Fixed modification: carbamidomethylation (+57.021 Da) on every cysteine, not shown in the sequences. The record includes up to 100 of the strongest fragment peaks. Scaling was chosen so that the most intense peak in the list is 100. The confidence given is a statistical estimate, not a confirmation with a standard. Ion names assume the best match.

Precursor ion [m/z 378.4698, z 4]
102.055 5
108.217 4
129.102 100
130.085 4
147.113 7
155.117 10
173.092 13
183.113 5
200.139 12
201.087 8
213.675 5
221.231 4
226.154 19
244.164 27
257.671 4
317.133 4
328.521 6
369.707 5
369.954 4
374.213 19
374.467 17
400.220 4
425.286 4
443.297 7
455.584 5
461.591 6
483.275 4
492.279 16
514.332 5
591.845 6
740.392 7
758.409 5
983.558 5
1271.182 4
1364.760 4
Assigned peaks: {"147.11": "y1 +K", "244.16": "y2 +P", "443.30": "y4 +AK", "514.33": "y5 +A", "257.67": "y5(2+)", "758.41": "y7 +DE", "983.56": "y9 +PK", "492.28": "y9(2+)", "328.52": "y9(3+)", "591.85": "y11(2+) +AK", "461.59": "y13(3+) +AE", "200.14": "b2 +KA", "400.22": "b4 +EA", "1364.76": "b13", "455.58": "b13(3+)", "129.10": "y1-18", "130.09": "y1-17", "226.15": "y2-18", "425.29": "y4-18", "740.39": "y7-18", "483.28": "y9-18(2+)", "183.11": "b2-17", "374.21": "parent-17(4+)", "173.09": "int(AE-28)", "201.09": "int(AE)", "102.06": "imm(E)", "374.47": "parent-17(4+) M+1"}
Proposed sequence: KAEAKPKDEAAKPK
Confidence: 99%
Runners-up: -
Modified residues: none; Calculated monoisotopic mass: 1509.8515 Da; Share of listed intensity explained: 89%; Bond coverage: 10 of 13; Protein: Titin (Ttn, A2ASS6); Organism: Mus musculus; Residues the ladder does not order: P6-K7, D8-E9, A11-K12

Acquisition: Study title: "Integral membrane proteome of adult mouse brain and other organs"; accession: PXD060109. Source species: Mus musculus. Sample details: genotype: wild type; material: skeletal muscle; extract: integral membrane fraction (carbonate-extracted); time: adult. Proteolysis: trypsin.